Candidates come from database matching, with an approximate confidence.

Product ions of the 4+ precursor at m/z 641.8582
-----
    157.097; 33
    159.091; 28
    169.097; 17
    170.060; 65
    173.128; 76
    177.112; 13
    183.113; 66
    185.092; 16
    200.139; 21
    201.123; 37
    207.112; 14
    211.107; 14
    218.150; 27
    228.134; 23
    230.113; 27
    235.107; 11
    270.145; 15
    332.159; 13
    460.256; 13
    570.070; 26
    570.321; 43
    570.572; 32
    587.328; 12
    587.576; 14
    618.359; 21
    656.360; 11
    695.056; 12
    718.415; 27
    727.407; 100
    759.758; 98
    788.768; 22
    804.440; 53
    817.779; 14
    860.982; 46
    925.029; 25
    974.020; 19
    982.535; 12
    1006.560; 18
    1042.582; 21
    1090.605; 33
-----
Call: LSSPPAYKLGDSIATRLAYGTALAK
ID confidence: very high, 99%
PTMs: none
Elemental formula: C116H190N30O35
Precursor mass error: +1.1 ppm
Cleavages seen: 12 of 24
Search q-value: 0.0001
Source protein: transketolase (Tkt, Q9VHN7)
Residues: 307-331
Species: Drosophila melanogaster
Neutral mass: 2563.404 Da
Fragment annotation: 157.10: internal-SP-28 | 169.10: internal-PA | 173.13: a2 | 183.11: b2-18 | 185.09: internal-SP | 200.14: y2-18 | 201.12: b2 | 207.11: internal-AY-28 | 218.15: y2 | 230.11: internal-GTA | 235.11: internal-AY | 270.15: b3-18 | 332.16: internal-PAY | 460.26: internal-PAYK | 570.07: y22(4+) | 570.32: y22(4+) M+1 | 570.57: y22(4+) M+2 | 618.36: y12(2+) | 695.06: y20(3+) | 718.42: y14(2+) | 727.41: y21(3+) | 759.76: y22(3+) | 788.77: y23(3+) | 804.44: y16(2+) | 817.78: y24(3+) | 860.98: y17(2+) | 925.03: y18(2+) | 1006.56: y19(2+) | 1090.61: y21(2+)

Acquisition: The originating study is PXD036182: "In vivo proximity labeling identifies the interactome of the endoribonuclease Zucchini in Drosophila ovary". In terms of species, the sample is from Drosophila melanogaster. The sample: material: ovary; genotype: transgenic Zucchini-TurboID; treatment: bait: Zucchini-TurboID; extract: streptavidin-enriched biotinylated peptides. The protein sample was treated with trypsin for digestion. The spectra come from Orbitrap Eclipse, and fragmentation was by HCD.